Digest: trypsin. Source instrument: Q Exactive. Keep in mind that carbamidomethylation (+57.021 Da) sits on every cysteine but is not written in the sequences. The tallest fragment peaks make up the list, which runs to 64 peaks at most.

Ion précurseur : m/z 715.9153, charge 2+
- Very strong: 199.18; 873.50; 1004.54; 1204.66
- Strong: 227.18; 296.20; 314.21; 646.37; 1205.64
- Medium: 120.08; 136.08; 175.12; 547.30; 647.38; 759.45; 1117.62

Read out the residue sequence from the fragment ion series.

The precursor has m/z 715.9153 and charge 2+, which gives a neutral mass of 1429.816 Da.

From the C-terminus, the y series, with water plus one proton (19.018) as its origin:
y1 175.12: +156.10 = R
y? 547.30: +372.18 = a gap (residues unknown)
y? 646.37: +99.07 = V
y? 759.45: +113.08 = L/I
y? 873.50: +114.05 = N
y? 1004.54: +131.04 = M
y? 1117.62: +113.08 = L/I
y? 1204.66: +87.04 = S
Mass difference, last y ion to MH+: 226.16 = maybe L/I + L/I

b ions read from the N-terminal end; the starting point is a proton (1.007):
b2 227.18: +226.17 = maybe L/I + L/I
b3 314.21: +87.03 = S

Result: [226.17 Da]SLMNLV[372.18 Da]R, incomplete where a mass is shown. L is written for L/I.

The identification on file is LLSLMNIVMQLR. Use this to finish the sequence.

226.17 Da is LL, whose residues add up to 226.168.
372.18 Da is MQL, whose residues add up to 372.183.
Whole peptide: calculated 1429.815 Da, measured 1429.816.

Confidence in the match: high
Assignments:
ion	m/z
y10	1204.66
y7	873.50
y8	1004.54
a2	199.18
y5	646.37
b3-H2O	296.20
b3	314.21
b2	227.18
y1	175.12
y4	547.30
y6	759.45
y9	1117.62